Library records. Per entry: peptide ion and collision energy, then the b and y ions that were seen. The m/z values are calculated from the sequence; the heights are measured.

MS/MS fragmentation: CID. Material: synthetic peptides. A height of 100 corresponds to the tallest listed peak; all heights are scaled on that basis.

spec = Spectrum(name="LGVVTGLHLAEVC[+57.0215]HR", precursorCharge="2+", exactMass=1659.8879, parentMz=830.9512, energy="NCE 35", ions={270.181: (2, "b3+"), 312.178: (4, "y2+"), 369.250: (2, "b4+"), 389.235: (2, "b8++"), 470.297: (3, "b5+"), 472.209: (18, "y3+"), 481.295: (1, "b10++"), 511.253: (9, "y8++"), 527.319: (5, "b6+"), 567.795: (2, "y9++"), 571.277: (32, "y4+"), 595.351: (5, "b12++"), 596.306: (9, "y10++"), 640.403: (8, "b7+"), 646.830: (27, "y11++"), 675.366: (1, "b13++"), 696.364: (27, "y12++"), 700.320: (29, "y5+"), 743.895: (2, "b14++"), 745.898: (7, "y13++"), 771.357: (77, "y6+"), 774.409: (10, "y14++"), 777.462: (44, "b8+"), 884.441: (57, "y7+"), 890.546: (37, "b9+"), 961.583: (21, "b10+"), 1021.500: (100, "y8+"), 1090.625: (26, "b11+"), 1134.584: (16, "y9+"), 1189.694: (19, "b12+"), 1191.605: (37, "y10+"), 1292.653: (24, "y11+"), 1349.725: (5, "b13+"), 1391.721: (3, "y12+"), 1486.783: (9, "b14+"), 1490.790: (1, "y13+"), 1547.811: (1, "y14+")})

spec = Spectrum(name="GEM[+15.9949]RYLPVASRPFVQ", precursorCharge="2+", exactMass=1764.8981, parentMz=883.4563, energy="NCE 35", ions={334.107: (1, "b3+"), 393.213: (1, "y3+"), 432.208: (1, "b7++"), 452.256: (1, "y8++"), 481.742: (1, "b8++"), 490.208: (7, "b4+"), 490.266: (7, "y4+"), 517.260: (1, "b9++"), 557.324: (1, "y10++"), 638.827: (11, "b11++"), 638.856: (11, "y11++"), 646.367: (6, "y5+"), 653.271: (3, "b5+"), 687.353: (2, "b12++"), 716.907: (5, "y12++"), 733.399: (4, "y6+"), 760.888: (4, "b13++"), 766.355: (7, "b6+"), 790.424: (100, "y13++"), 804.436: (6, "y7+"), 810.422: (33, "b14++"), 854.946: (3, "y14++"), 863.408: (2, "b7+"), 903.505: (1, "y8+"), 962.476: (3, "b8+"), 1000.557: (26, "y9+"), 1033.514: (2, "b9+"), 1113.641: (7, "y10+"), 1120.546: (3, "b10+"), 1276.647: (12, "b11+"), 1276.705: (12, "y11+"), 1432.806: (1, "y12+"), 1520.768: (1, "b13+"), 1619.836: (2, "b14+")})

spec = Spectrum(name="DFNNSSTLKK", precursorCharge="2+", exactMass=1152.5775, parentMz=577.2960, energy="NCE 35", ions={263.103: (10, "b2+"), 275.208: (7, "y2+"), 332.205: (1, "y6++"), 377.146: (4, "b3+"), 388.292: (4, "y3+"), 389.227: (3, "y7++"), 446.248: (35, "y8++"), 489.340: (7, "y4+"), 491.188: (5, "b4+"), 504.243: (1, "b9++"), 519.783: (100, "y9++"), 663.404: (22, "y6+"), 665.253: (1, "b6+"), 766.300: (1, "b7+"), 777.446: (28, "y7+"), 879.384: (4, "b8+"), 891.489: (33, "y8+"), 1007.479: (1, "b9+")})

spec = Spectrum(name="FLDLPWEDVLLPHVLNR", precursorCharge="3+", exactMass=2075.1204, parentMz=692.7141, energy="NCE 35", ions={261.160: (5, "b2+"), 289.162: (1, "y2+"), 319.690: (1, "y5++"), 368.217: (2, "y6++"), 376.187: (18, "b3+"), 402.246: (1, "y3+"), 424.759: (2, "y7++"), 481.301: (1, "y8++"), 489.271: (9, "b4+"), 501.314: (1, "y4+"), 530.835: (2, "y9++"), 586.324: (3, "b5+"), 588.348: (1, "y10++"), 638.373: (1, "y5+"), 652.870: (1, "y11++"), 735.426: (7, "y6+"), 745.909: (3, "y12++"), 772.403: (1, "b6+"), 794.436: (100, "y13++"), 837.948: (1, "b14++"), 848.510: (1, "y7+"), 850.978: (11, "y14++"), 901.445: (1, "b7+"), 908.491: (62, "y15++"), 961.594: (1, "y8+"), 965.033: (1, "y16++"), 1016.472: (1, "b8+"), 1060.663: (1, "y9+"), 1115.541: (1, "b9+"), 1175.690: (1, "y10+"), 1228.625: (2, "b10+"), 1304.732: (1, "y11+"), 1341.709: (1, "b11+")})

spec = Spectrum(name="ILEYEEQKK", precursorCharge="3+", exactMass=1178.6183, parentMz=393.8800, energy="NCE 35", ions={147.113: (1, "y1+"), 202.137: (1, "y3++"), 227.175: (11, "b2+"), 266.658: (1, "y4++"), 275.208: (1, "y2+"), 331.179: (1, "y5++"), 356.218: (1, "b3+"), 403.266: (1, "y3+"), 412.711: (7, "y6++"), 477.232: (100, "y7++"), 517.264: (1, "b8++"), 519.281: (1, "b4+"), 532.309: (1, "y4+"), 533.774: (79, "y8++"), 648.324: (1, "b5+"), 661.352: (1, "y5+"), 777.367: (1, "b6+"), 824.415: (1, "y6+"), 905.425: (1, "b7+"), 953.457: (1, "y7+")})

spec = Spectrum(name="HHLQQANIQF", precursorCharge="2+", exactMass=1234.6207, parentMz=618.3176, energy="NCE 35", ions={275.125: (2, "b2+"), 294.145: (12, "y2+"), 322.667: (1, "b5++"), 358.185: (2, "b6++"), 388.209: (1, "b3+"), 407.229: (4, "y3+"), 415.207: (14, "b7++"), 471.749: (32, "b8++"), 516.268: (7, "b4+"), 521.272: (4, "y4+"), 535.778: (100, "b9++"), 592.309: (4, "y5+"), 644.326: (5, "b5+"), 715.363: (8, "b6+"), 720.367: (4, "y6+"), 829.406: (12, "b7+"), 848.426: (2, "y7+"), 942.490: (33, "b8+"), 961.510: (1, "y8+"), 1070.549: (1, "b9+")})

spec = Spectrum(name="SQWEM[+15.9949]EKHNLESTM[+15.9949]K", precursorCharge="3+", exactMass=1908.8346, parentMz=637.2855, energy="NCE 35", ions={198.102: (1, "y3++"), 216.098: (13, "b2+"), 294.148: (1, "y2+"), 395.196: (1, "y3+"), 402.177: (5, "b3+"), 419.702: (1, "y7++"), 468.200: (1, "b7++"), 482.228: (7, "y4+"), 488.232: (8, "y8++"), 531.220: (3, "b4+"), 536.729: (3, "b8++"), 552.279: (13, "y9++"), 593.751: (9, "b9++"), 611.271: (10, "y5+"), 650.293: (4, "b10++"), 678.255: (1, "b5+"), 690.318: (13, "y11++"), 714.814: (6, "b11++"), 724.355: (7, "y6+"), 754.840: (18, "y12++"), 758.330: (1, "b12++"), 807.298: (7, "b6+"), 808.854: (3, "b13++"), 838.398: (12, "y7+"), 847.879: (100, "y13++"), 882.372: (5, "b14++"), 935.393: (2, "b7+"), 975.456: (3, "y8+"), 1072.452: (1, "b8+"), 1103.551: (1, "y9+"), 1232.594: (1, "y10+"), 1299.579: (1, "b10+")})